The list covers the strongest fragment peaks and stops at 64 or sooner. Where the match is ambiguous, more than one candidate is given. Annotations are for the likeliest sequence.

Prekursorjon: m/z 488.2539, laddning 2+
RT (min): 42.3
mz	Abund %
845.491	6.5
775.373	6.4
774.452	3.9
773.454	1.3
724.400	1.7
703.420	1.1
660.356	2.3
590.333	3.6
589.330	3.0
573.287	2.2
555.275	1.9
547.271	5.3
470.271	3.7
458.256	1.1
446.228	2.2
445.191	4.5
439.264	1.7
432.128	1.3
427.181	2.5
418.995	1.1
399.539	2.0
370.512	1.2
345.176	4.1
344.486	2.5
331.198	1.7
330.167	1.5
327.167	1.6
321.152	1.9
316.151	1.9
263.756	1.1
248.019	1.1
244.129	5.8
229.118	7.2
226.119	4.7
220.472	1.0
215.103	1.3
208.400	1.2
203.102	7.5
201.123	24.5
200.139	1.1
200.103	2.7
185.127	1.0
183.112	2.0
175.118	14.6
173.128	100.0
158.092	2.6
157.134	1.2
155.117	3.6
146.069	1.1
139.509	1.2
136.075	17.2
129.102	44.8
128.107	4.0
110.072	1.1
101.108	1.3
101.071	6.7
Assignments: y2 +PS = 203.102; y3 +K = 331.198; y4 +D = 446.228; y5 +T = 547.271; y6 +L = 660.356; y7 +D = 775.373; b2 +TV = 201.123; b3 +D = 316.151; y4-NH3^2 = 215.103; b2-H2O = 183.112; a2 = 173.128; int DL = 229.118; int DK = 244.129; int TDK-H2O = 327.167; int DLT = 330.167; int TDK = 345.176; int DLTD = 445.191; imm. K = 101.108
Match: TVDLTDKPS (99%)
Mods: none
Molecular formula: C41H70N10O17
Cleavages seen: 6 of 8
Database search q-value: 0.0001
From protein: Bifunctional polymyxin resistance protein ArnA (arnA, Q8XDZ3)
Stretches of unproven order: T1-V2, P8-S9

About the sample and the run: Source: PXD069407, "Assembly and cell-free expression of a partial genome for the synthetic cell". Experimental condition: material: cell-free expression reaction (PURE system); time: 16 h at 37 °C; extract: tryptic digest. Proteins were cut into peptides with trypsin. Spectra were acquired on Q Exactive.